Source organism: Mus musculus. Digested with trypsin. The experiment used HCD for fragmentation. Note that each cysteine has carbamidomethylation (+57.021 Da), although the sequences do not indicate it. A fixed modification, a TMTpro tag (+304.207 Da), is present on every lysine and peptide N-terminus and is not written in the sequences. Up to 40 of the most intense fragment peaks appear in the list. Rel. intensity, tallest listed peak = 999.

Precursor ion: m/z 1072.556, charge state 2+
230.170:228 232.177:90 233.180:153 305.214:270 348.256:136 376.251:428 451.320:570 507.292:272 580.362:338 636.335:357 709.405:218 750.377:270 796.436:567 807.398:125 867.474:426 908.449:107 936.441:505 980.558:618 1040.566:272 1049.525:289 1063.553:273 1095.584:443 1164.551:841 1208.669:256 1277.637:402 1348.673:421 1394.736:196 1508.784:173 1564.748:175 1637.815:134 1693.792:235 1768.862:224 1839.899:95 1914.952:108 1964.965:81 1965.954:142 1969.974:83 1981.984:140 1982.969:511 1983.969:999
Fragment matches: 1164.55 is b8, 980.56 is y6, 451.32 is y1, 796.44 is y4, 936.44 is b6, 1095.58 is y7, 376.25 is b1, 867.47 is y5, 1348.67 is b10, 1277.64 is b9, 636.34 is b3, 580.36 is y2, 1049.53 is b7, 1063.55 is prec-H2O++, 507.29 is b2, 305.21 is whole tag, 750.38 is b4, 1208.67 is y8, 1693.79 is b13, 1768.86 is y13, 709.41 is y3, 1394.74 is y10, 1564.75 is b12, 1508.78 is y11, 348.26 is a1, 1637.82 is y12, 807.40 is b5, 908.45 is a6
Candidate sequences:
#1 AMENGEIDLASEEK, 0.99
Monoisotopic mass: 2143.0964 Da
Share of listed intensity explained: 76%
Bonds covered: 13 of 13
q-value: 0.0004
Source protein: Oxysterol-binding protein-related protein 1 (Osbpl1a, Q91XL9)
Protein's organism: Mus musculus